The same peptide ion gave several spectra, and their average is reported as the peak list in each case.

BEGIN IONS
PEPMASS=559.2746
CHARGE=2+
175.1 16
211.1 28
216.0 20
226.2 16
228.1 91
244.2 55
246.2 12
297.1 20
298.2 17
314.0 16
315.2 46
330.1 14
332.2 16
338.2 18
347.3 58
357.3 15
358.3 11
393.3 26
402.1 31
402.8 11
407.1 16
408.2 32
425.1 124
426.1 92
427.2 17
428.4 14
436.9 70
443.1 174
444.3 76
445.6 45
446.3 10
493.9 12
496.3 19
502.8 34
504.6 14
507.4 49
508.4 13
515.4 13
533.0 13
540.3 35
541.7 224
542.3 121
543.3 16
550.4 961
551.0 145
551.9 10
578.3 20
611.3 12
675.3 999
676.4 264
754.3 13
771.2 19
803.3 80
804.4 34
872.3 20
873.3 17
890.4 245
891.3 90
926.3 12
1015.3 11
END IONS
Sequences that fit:
#1 LNSQPAC[Carbamidomethyl]TAR (99%)
Modifications: carbamidomethylation on C7 | Chemical formula: C44H76N16O16S | Bonds covered: 7 of 9 | Taxon: Escherichia coli | Order not fixed by the main ion series: T8-R10
Ion assignments: 347.3 y3, 507.4 y4, 578.3 y5, 675.3 y6, 803.3 y7, 402.1 y7^2, 890.4 y8, 445.6 y8^2, 502.8 y9^2, 228.1 b2, 315.2 b3, 443.1 b4, 540.3 b5, 393.3 y7-H2O^2, 211.1 b2-NH3, 425.1 b4-H2O, 550.4 precursor-H2O^2, 508.4 y4 13C, 676.4 y6 13C, 804.4 y7 13C, 891.3 y8 13C

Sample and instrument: The analysed material came from Escherichia coli. The fragments were produced by CID. Expect fragment mass errors of up to 0.5 m/z.